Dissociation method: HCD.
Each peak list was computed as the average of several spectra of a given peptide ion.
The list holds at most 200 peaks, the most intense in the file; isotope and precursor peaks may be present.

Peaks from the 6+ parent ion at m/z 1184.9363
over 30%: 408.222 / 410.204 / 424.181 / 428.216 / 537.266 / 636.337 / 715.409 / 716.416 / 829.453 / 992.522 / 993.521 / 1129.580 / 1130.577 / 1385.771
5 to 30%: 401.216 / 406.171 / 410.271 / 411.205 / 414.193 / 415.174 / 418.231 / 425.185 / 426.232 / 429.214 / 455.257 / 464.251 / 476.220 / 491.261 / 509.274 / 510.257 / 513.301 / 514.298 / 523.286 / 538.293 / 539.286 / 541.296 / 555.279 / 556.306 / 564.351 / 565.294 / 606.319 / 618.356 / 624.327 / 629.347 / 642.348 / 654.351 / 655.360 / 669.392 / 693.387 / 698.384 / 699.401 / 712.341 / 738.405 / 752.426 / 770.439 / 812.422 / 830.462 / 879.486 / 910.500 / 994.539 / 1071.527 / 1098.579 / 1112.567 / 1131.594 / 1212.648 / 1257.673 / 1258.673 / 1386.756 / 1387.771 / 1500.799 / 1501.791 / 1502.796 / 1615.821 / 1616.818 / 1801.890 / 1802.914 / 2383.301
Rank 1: ESGPALVKPTQTLTLTC[Carbamidomethyl]TFSGFSLSTAGM[Oxidation]SVGWIRQPPGKALEWLADIWWDDKKHYNPSLKDR
Assignment confidence: outside chance, 20%
Competing matches: ESGPALVKPTQTLTLTC[Carbamidomethyl]TFSGFSLSTAGMSVGW[Oxidation]IRQPPGKALEWLADIWWDDKKHYNPSLKDR (outside chance, 10%); ESGPALVKPTQTLTLTC[Carbamidomethyl]TFSGFSLSTAGMSVGWIRQPPGKALEW[Oxidation]LADIWWDDKKHYNPSLKDR (outside chance, 10%); ESGPALVKPTQTLTLTC[Carbamidomethyl]TFSGFSLSTAGMSVGWIRQPPGKALEWLADIW[Oxidation]WDDKKHYNPSLKDR (outside chance, 10%); anything else (uncertain, 50%)
The fragments leave the site open.
Ions assigned, assuming the first: y3-NH3 401.216, LEW-H2O internal 411.205, HYN internal 415.174, b5-H2O 424.181, b5-H2O 13C 425.185, PTQT internal 428.216, LEW internal 429.214, KPTQ internal 455.257, TLTC[Carbamidomethyl] internal 476.220, GWIR internal 513.301, GWIR internal 13C 514.298, b6-H2O 537.266, y13³⁺ 539.286, PTQTL internal 541.296, b6 555.279, PPGKAL internal 564.351, y9²⁺ 565.294, y5 618.356, y10²⁺ 629.347, b7-H2O 636.337, PTQTLT internal 642.348, b7 654.351, y11²⁺ 693.387, y6-NH3 698.384, y6 715.409, y6 13C 716.416, y7-NH3 812.422, y7 829.453, y7 13C 830.462, b9 879.486, y8 992.522, y8 13C 993.521, y8 13C2 994.539, y9-NH3 1112.567, y9 1129.580, y9 13C 1130.577, y9 13C2 1131.594, y10 1257.673, y10 13C 1258.673, y11 1385.771, y11 13C 1386.756, y11 13C2 1387.771, y12 1500.799, y12 13C 1501.791, y12 13C2 1502.796, y13 1615.821, y13 13C 1616.818, y14 1801.890, y14 13C 1802.914